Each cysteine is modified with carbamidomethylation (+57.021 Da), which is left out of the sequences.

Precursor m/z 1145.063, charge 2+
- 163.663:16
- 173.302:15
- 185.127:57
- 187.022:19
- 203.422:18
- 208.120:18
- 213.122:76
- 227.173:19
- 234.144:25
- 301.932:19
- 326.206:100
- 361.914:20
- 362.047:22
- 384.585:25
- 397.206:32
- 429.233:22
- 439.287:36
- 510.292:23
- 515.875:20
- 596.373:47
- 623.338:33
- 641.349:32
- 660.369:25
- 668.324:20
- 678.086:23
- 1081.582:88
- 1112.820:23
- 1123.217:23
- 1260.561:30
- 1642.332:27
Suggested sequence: (+42.01)-AVILSDIFQSGFSNEELYSK (40%)
Fragment ions: 234.144 = y2+, 397.206 = y3+, 510.292 = y4+, 1260.561 = y11+, 213.122 = b2+, 326.206 = b3+, 439.287 = b4+, 641.349 = b6+, 623.338 = b6-H2O+, 185.127 = a2+, 227.173 = IL internal, 429.233 = ILSD internal

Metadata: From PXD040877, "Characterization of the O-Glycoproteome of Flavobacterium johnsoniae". The material is from Flavobacterium johnsoniae UW101. Experimental condition: strain: UW101; material: soluble fraction; extract: SDS-PAGE gel bands, trypsin digest. Protease used: trypsin. MS/MS acquired on Orbitrap Fusion Lumos.